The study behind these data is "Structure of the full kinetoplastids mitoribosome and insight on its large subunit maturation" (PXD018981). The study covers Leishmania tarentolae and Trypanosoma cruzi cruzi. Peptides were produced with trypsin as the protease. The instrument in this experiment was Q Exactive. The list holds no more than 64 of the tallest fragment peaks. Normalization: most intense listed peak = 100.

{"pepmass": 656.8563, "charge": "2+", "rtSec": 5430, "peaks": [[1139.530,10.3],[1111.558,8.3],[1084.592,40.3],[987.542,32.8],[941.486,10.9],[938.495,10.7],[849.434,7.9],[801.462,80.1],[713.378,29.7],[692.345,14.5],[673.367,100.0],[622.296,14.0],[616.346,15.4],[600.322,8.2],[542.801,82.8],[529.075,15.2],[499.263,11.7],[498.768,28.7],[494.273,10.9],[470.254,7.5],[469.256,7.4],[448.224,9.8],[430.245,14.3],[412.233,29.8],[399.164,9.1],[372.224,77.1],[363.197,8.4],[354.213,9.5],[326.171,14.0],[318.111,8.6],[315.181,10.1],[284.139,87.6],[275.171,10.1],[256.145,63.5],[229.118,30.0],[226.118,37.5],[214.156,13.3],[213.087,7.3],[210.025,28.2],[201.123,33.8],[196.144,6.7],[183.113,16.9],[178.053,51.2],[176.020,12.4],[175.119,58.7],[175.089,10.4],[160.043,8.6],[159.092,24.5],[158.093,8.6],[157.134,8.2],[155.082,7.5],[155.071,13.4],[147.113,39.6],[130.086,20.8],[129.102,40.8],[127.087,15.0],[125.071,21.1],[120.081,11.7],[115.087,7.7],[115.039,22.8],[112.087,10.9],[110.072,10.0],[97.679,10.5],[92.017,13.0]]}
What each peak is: y6 = 673.367; int PW = 284.139; y9^2+ = 542.801; y7 = 801.462; y3 = 372.224; int PW-CO = 256.145; y1-H2O = 129.102; y9 = 1084.592; y1 = 147.113; int PQ = 226.118; a2 = 201.123; y8 = 987.542; b2 = 229.118; int PWK = 412.233; int PWKGPF = 713.378; immonium W = 159.092; y1-NH3 = 130.086; y5 = 616.346; int GP-CO = 127.087; int KGPF = 430.245; b3 = 326.171; immonium F = 120.081; b8 = 941.486; y8^2+ = 494.273; int WK = 315.181; y2 = 275.171; y3-H2O = 354.213; int DPW = 399.164; int GP = 155.082; int PWKG = 469.256; int DP = 213.087
Peptide matches:
1. LDPWKGPFPQK, confident
Molecular formula: C64H93N15O15 | Intensity explained: 67% | Backbone bonds with an ion: 8 of 10 | Protein match: Rhodanese domain-containing protein (LtaPh_3035700, A0A640KTV9) | Measured neutral mass: 1311.698 Da | Stretches of unproven order: L1-D2, P7-F8